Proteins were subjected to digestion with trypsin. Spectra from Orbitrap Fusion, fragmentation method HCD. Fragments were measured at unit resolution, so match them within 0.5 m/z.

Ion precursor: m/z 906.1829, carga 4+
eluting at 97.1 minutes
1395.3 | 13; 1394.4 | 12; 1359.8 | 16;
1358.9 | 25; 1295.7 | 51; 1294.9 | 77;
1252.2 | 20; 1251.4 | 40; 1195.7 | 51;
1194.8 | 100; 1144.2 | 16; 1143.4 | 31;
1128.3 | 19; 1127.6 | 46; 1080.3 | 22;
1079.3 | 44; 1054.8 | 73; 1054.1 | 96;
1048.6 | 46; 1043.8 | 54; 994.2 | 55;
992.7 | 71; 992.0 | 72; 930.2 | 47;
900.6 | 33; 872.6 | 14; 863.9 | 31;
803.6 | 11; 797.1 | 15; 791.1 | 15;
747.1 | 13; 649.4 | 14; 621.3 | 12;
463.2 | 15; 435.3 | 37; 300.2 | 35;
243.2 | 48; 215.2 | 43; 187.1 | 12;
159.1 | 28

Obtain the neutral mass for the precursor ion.
3620.702 Da, which is the difference m/z − 1.00728 multiplied by 4.

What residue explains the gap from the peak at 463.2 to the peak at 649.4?
Here the gap is 186.2, a match for tryptophan (W) with its residue mass of 186.1.

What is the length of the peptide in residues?
A total of 31 residues.

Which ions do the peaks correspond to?
159.1 → imm W
215.2 → a2
243.2 → b2
300.2 → b3
463.2 → b4
621.3 → a5
649.4 → b5
747.1 → y12++
791.1 → y20-H2O+++ or y20-NH3+++
797.1 → y20+++
803.6 → y13++
930.2 → y24+++
992.0 → y26+++
994.2 → y16++
1043.8 → y17++
1054.1 → y27+++
1079.3 → y18++
1127.6 → y29+++
1143.4 → y19++ or b20++
1194.8 → y20++
1251.4 → y21++
1294.9 → y22++
1358.9 → y23++
1394.4 → y24++

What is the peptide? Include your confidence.
LEGYWGEAQSLCQAVDEHLRETQAQYQALER
Conf.: 99%

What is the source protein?
Neurabin-2 (Ppp1r9b, Q6R891), residues 723 to 753.

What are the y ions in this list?
y12, y13, y16, y17, y18, y20, y21, y22, y23, y24, y26, y27 and y29.

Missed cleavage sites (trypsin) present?
1 in total, after R20.